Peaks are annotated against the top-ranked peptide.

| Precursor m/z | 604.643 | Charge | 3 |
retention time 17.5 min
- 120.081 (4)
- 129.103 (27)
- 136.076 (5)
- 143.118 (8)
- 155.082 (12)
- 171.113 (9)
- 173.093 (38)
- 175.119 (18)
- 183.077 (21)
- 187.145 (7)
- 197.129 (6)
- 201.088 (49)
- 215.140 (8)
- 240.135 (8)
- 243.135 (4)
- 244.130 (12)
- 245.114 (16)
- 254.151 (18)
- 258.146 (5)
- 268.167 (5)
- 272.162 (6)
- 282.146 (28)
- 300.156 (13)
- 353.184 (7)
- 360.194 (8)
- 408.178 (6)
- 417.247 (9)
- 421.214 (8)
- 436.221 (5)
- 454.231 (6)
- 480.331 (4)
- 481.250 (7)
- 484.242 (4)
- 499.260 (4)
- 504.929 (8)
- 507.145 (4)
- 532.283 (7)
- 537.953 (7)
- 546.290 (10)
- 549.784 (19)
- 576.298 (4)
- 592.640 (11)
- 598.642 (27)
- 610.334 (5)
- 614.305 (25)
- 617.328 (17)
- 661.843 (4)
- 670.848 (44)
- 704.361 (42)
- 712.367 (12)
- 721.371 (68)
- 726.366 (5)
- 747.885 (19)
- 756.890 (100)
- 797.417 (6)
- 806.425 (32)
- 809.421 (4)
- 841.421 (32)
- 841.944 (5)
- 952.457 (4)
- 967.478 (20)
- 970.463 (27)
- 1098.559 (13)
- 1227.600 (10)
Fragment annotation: int(AV-CO) 143.118, int(AV) 171.113, a2 173.093, y1 175.119, b2-H2O 183.077, int(TL-CO) 187.145, int(TL-H2O) 197.129, b2 201.088, int(TL) 215.140, int(EK-H2O) 240.135, int(LE) 243.135, int(EK) 258.146, a3 272.162, b3-H2O 282.146, b3 300.156, b4-H2O 353.184, y3 417.247, y7 2+ 421.214, b5-H2O 454.231, y13 3+ 504.929, y14 3+ 537.953, y4 546.290, y9 2+ 549.784, prec-H2O 3+ 598.642, y10 2+ 614.305, y5 617.328, y11-H2O 2+ 661.843, y11 2+ 670.848, y6 704.361, y12-H2O 2+ 712.367, y12 2+ 721.371, y13-H2O 2+ 747.885, y13 2+ 756.890, y14-H2O 2+ 797.417, y14 2+ 806.425, y7 841.421, y15 2+ 841.944, y8-H2O 952.457, y8 970.463, y9 1098.559, y10 1227.600
Assignment: EAVATLEKEHSAELER, 99%
Modified residues: none; Calculated mass: 1810.9061 Da; Backbone bonds with an ion: 14 of 15; Protein: Centrosomal protein of 164 kDa (CEP164, Q9UPV0); Protein positions: 761-776; Precursor neutral mass: 1810.907 Da; Order not shown by the fragments: L14-E15

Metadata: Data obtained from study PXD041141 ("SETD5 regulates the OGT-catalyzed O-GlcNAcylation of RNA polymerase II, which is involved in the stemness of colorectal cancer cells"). Origin (species): Homo sapiens. Recorded for this sample: strain: HEK293T; material: cells, anti-FLAG immunoprecipitate (SETD5 gel band); genotype: Flag-SETD5 and OGT overexpression; treatment: Thiamet-G (OGA inhibitor); extract: anti-FLAG immunoprecipitation, in-gel tryptic digest. The protein sample was treated with trypsin for digestion. The measurements used Orbitrap Fusion Lumos as the mass spectrometer and HCD for fragmentation.